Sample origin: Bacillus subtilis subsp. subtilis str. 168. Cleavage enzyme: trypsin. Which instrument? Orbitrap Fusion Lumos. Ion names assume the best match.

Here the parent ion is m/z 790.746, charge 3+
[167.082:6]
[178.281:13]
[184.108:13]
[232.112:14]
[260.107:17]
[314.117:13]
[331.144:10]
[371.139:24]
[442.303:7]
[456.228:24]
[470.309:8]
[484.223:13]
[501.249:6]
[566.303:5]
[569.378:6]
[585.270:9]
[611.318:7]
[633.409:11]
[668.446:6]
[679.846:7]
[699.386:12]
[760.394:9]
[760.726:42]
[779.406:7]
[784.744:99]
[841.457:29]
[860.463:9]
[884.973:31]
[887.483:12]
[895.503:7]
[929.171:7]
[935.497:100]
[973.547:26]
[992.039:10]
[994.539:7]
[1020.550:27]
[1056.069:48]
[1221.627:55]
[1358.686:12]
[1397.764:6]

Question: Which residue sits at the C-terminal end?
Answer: It is arginine (R).

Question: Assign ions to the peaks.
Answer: [(633.409, "y5"), (895.503, "y7 +FD"), (1221.627, "y10 +PND"), (611.318, "y10++"), (1358.686, "y11 +H"), (679.846, "y11++"), (841.457, "y14++ +PLL"), (884.973, "y15++ +S"), (935.497, "y16++ +T"), (992.039, "y17++ +I"), (1020.550, "y18++ +G"), (1056.069, "y19++ +A"), (260.107, "b2 +QM"), (331.144, "b3 +A"), (501.249, "b5 +GI"), (314.117, "b3-NH3"), (371.139, "b4-NH3"), (484.223, "b5-NH3"), (585.270, "b6-NH3"), (994.539, "b10-H2O"), (566.303, "b11-H2O++"), (232.112, "a2"), (784.744, "precursor-H2O+++")]

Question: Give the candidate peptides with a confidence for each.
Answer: QMAGITSPLLHPNDFDFVVIR
Est. probability: 99%
Also possible: none found

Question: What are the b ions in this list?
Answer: b2, b3 and b5.

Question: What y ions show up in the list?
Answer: y5, y7, y10, y11, y14, y15, y16, y17, y18 and y19.

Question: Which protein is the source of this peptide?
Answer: Probable tartrate dehydrogenase/decarboxylase (ycsA, P42958), residues 112 to 132.

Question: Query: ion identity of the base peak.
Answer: For m/z 935.497, the assignment is y16++: the last 16 residues (TSPLLHPNDFDFVVIR), charge 2+.